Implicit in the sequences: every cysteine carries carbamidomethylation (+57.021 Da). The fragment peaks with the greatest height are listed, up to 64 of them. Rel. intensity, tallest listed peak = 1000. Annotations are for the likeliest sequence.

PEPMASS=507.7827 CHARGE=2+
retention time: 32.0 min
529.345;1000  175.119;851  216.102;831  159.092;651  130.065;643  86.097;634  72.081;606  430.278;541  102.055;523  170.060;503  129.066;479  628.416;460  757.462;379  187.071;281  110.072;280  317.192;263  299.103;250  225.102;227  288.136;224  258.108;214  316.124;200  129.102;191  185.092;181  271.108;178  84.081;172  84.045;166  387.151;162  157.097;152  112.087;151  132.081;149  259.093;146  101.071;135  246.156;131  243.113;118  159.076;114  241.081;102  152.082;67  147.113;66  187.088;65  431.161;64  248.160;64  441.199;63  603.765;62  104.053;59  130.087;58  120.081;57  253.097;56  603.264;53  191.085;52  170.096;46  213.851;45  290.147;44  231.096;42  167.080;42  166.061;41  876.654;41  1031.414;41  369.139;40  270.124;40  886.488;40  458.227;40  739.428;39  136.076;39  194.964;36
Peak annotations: 72.08 -> Imm-V, 84.05 -> Imm-E-H2O, 86.10 -> Imm-L/I, 101.07 -> a2, 102.06 -> Imm-E, 112.09 -> Imm-R-NH3, 129.07 -> b2, 159.08 -> internal-GE-CO, 175.12 -> y1, 187.07 -> internal-GE, 231.10 -> internal-EE-CO, 241.08 -> internal-EE-H2O, 246.16 -> y2, 258.11 -> b3, 259.09 -> internal-EE, 317.19 -> y3, 369.14 -> b4-H2O, 387.15 -> b4, 430.28 -> y4, 529.35 -> y5, 628.42 -> y6, 757.46 -> y7, 886.49 -> y8
Leading candidate: AGEEVVLAAR, 99%
Explained intensity: 54%
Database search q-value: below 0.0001
Protein: tRNA pseudouridine synthase B (truB, A0AAD3X4A1)
Neutral mass: 1013.551 Da
Stretches of unproven order: A1-G2

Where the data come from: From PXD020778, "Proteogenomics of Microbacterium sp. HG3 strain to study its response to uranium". Source species: Microbacterium sp. Sample details: strain: HG3. The digesting enzyme was trypsin. The mass spectrometer was Q Exactive HF.